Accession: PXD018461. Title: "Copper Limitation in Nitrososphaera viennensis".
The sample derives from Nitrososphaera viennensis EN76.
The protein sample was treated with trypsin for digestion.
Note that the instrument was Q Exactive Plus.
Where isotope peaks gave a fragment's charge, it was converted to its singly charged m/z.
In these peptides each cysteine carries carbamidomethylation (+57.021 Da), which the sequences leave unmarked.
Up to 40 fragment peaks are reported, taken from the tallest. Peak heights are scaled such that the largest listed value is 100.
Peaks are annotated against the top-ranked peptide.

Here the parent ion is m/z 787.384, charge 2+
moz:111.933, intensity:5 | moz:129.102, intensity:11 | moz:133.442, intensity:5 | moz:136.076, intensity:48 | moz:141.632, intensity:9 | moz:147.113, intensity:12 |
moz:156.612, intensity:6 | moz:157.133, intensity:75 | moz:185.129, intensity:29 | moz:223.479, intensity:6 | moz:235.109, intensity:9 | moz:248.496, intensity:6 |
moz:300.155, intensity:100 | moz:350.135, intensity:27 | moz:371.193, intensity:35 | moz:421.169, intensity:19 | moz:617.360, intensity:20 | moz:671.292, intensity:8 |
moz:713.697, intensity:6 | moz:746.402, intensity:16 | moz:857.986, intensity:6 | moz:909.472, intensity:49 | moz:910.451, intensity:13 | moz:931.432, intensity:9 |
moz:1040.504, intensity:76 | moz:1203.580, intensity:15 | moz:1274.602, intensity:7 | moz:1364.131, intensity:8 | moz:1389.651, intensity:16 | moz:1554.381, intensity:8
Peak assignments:
147.11 → y1 +K
617.36 → y6
746.40 → y7 +E
909.47 → y8 +Y
1040.50 → y9 +M
1203.58 → y10 +Y
1274.60 → y11 +A
1389.65 → y12 +D
185.13 → b2 +AL
300.16 → b3 +D
371.19 → b4 +A
129.10 → y1-18
157.13 → a2
235.11 → int(AY)
350.14 → int(DAY)
136.08 → imm(Y)
Peptide: ALDAYMYEGKEGVK
Confidence in the match: almost certain, 99%
Modified residues: none
Formula: C70H108N16O23S
Intensity explained: 83%
Source protein: Uncharacterized protein (NVIE_027770, A0A060HKL0)
Location: 107-120
Taxon: Nitrososphaera viennensis
Measured neutral mass: 1572.753 Da
Order not fixed by the main ion series: A1-L2, G9-V13